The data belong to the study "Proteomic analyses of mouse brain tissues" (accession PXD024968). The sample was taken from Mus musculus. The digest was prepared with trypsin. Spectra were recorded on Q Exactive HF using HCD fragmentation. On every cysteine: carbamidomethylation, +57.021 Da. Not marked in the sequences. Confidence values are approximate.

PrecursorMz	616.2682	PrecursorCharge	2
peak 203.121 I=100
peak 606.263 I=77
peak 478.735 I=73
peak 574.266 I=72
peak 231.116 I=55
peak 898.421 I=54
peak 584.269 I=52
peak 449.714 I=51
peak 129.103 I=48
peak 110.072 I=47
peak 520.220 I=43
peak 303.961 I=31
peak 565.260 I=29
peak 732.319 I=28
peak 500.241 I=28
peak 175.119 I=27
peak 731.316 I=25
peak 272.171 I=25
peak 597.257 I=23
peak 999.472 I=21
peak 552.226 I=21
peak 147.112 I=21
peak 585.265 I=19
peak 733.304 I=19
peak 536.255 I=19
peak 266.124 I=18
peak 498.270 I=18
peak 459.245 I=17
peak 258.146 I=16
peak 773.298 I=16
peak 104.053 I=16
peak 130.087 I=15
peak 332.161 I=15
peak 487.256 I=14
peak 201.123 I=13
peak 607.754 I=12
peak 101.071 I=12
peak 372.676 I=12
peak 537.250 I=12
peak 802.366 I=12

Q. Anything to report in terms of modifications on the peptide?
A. Negative.

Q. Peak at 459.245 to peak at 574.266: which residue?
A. They sit 115.021 apart, and that matches aspartate (D) (residue mass 115.027).

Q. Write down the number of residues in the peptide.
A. The peptide is 9 residues long.

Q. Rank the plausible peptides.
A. CDPERDHFR
Assignment confidence: 0.95
Alternative assignments: none

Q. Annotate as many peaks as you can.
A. 110.072 (Imm-H), 175.119 (y1), 459.245 (y3), 478.735 (y7^2), 536.255 (y8^2), 574.266 (y4), 607.754 (precursor-NH3^2), 773.298 (b6)